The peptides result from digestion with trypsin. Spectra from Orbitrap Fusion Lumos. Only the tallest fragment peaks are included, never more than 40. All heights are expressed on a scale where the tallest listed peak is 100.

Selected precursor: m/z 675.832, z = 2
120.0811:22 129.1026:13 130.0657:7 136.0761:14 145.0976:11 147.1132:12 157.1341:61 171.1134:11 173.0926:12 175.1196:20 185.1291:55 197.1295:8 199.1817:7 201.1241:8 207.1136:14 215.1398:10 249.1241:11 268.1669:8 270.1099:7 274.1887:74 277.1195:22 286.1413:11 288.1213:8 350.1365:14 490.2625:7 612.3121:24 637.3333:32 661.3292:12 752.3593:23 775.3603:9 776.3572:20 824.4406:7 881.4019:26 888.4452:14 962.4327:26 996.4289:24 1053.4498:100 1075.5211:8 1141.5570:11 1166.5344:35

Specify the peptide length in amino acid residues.
11 residues.

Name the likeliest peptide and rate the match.
1. SFDILEDQEVR (very strong, 98%)

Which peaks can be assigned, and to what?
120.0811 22 imm. F
129.1026 13 ?
130.0657 7 ?
136.0761 14 ?
145.0976 11 ?
147.1132 12 ?
157.1341 61 ?
171.1134 11 ?
173.0926 12 ?
175.1196 20 y1
185.1291 55 ?
197.1295 8 ?
199.1817 7 ?
201.1241 8 ?
207.1136 14 a2
215.1398 10 ?
249.1241 11 ?
268.1669 8 ?
270.1099 7 ?
274.1887 74 y2
277.1195 22 ?
286.1413 11 ?
288.1213 8 ?
350.1365 14 b3
490.2625 7 ?
612.3121 24 ?
637.3333 32 ?
661.3292 12 ?
752.3593 23 ?
775.3603 9 y6
776.3572 20 ?
824.4406 7 ?
881.4019 26 ?
888.4452 14 y7
962.4327 26 ?
996.4289 24 ?
1053.4498 100 ?
1075.5211 8 ?
1141.5570 11 ?
1166.5344 35 ?

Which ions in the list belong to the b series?
b3.

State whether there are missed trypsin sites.
Zero missed sites.

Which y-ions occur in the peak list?
y1, y2, y6 and y7.

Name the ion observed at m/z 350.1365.
m/z 350.1365: b3, the first 3 residues (SFD), charge 1+.